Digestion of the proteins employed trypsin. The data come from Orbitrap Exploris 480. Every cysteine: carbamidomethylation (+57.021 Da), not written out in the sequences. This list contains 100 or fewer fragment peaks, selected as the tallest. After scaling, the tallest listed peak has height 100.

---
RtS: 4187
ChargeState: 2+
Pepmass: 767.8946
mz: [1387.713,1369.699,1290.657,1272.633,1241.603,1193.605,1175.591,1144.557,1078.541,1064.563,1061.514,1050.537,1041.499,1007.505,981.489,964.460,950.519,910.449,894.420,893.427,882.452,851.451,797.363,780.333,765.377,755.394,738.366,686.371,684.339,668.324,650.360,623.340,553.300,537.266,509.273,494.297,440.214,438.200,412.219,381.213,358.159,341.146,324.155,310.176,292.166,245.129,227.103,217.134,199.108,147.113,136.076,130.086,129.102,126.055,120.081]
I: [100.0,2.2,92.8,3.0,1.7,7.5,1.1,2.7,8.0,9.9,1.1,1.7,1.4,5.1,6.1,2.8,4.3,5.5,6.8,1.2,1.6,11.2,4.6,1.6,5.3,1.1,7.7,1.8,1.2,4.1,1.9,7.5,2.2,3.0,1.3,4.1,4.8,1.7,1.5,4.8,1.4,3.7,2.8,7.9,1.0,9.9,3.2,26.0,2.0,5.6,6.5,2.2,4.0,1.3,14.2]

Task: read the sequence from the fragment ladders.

The precursor m/z of 767.8946 at charge 2+ translates to a neutral mass of 1533.775 Da.

y ladder (C-terminus first), start = water + proton (19.018):
y1 147.113: +128.095 = K
y2 310.176: +163.063 = Y
y3 381.213: +71.037 = A
y4 494.297: +113.084 = L/I
y5 623.340: +129.043 = E
y6 738.366: +115.026 = D
y7 851.451: +113.085 = L/I
y8 950.519: +99.068 = V
y9 1064.563: +114.044 = N
y10 1193.605: +129.042 = E
y11 1290.657: +97.052 = P
y12 1387.713: +97.056 = P
From the last y ion to the intact peptide (MH+): 147.07 = F

b series, read from the N-terminus, beginning at a proton (1.007):
b2 245.129: +244.122 = possibly F + P, or L/I + M (order not shown)
b ion 684.339: +439.210 = an unread stretch
b ion 1041.499: +357.160 = an unread stretch

Calculated mass 1533.772 Da; matched peptide FPPENVLDELAYK. The ladders do not distinguish L from I.

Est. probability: 0.99
Peak annotations:
1387.713 y12+
1290.657 y11+
217.134 a2+
120.081 imm. F
851.451 y7+
1064.563 y9+
245.129 b2+
310.176 y2+
738.366 y6+
1193.605 y10+
623.340 y5+
136.076 imm. Y
147.113 y1+
440.214 internal-PENV
381.213 y3+
950.519 y8+
494.297 y4+
668.324 internal-PENVLD
129.102 y1-H2O+
341.146 internal-PEN
227.103 internal-PE
537.266 internal-PPENV
324.155 internal-PPE
1369.699 y12-H2O+
553.300 internal-PENVL
130.086 y1-NH3+
199.108 internal-PE-CO
438.200 internal-PPEN
1041.499 b9+
358.159 internal-LDE
684.339 b6+
1175.591 y10-H2O+
292.166 y2-H2O+